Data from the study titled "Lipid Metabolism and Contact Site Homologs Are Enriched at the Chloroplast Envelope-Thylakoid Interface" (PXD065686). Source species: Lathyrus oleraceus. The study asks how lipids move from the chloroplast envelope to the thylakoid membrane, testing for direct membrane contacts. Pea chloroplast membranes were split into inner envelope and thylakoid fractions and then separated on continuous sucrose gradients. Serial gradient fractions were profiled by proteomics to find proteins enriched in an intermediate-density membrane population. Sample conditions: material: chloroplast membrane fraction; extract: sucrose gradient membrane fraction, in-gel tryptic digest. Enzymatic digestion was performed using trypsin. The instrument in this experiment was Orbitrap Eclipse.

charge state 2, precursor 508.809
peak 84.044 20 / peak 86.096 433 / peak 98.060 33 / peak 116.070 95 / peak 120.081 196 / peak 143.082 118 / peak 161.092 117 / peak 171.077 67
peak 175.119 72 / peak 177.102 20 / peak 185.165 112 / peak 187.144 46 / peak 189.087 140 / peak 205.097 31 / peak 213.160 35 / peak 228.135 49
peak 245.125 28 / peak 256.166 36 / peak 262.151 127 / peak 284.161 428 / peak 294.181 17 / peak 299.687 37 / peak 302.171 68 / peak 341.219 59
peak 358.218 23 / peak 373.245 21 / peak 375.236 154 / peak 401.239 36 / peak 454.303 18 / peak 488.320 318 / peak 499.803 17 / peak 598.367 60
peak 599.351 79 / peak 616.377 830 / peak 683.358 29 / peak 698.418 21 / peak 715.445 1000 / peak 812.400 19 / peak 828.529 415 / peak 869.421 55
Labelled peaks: 175.12 (y1), 262.15 (y2), 375.24 (y3), 488.32 (y4), 616.38 (y5), 715.45 (y6), 828.53 (y7), 189.09 (b2), 302.17 (b3), 401.24 (b4), 245.13 (y2-NH3), 598.37 (y5-H2O), 599.35 (y5-NH3), 299.69 (y5-H2O^2), 698.42 (y6-NH3), 171.08 (b2-H2O), 284.16 (b3-H2O), 161.09 (a2), 373.25 (a4), 499.80 (precursor-H2O^2), 185.17 (internal-IV-CO), 213.16 (internal-IV), 228.14 (internal-VQ), 341.22 (internal-IVQ), 454.30 (internal-IVQL), 84.04 (Q-NH3 immonium), 86.10 (L/I immonium)
Candidates:
- STIVQLLSR	99%
Calculated monoisotopic mass: 1015.6026 Da
Bonds covered: 7 of 8
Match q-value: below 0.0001
From protein: ABC transporter B member 28 (KIW84_013051, A0A9D5GX69)
Protein positions: 514-522
Organism: Pisum sativum
Neutral mass: 1015.603 Da
Residues the ladder does not order: S1-T2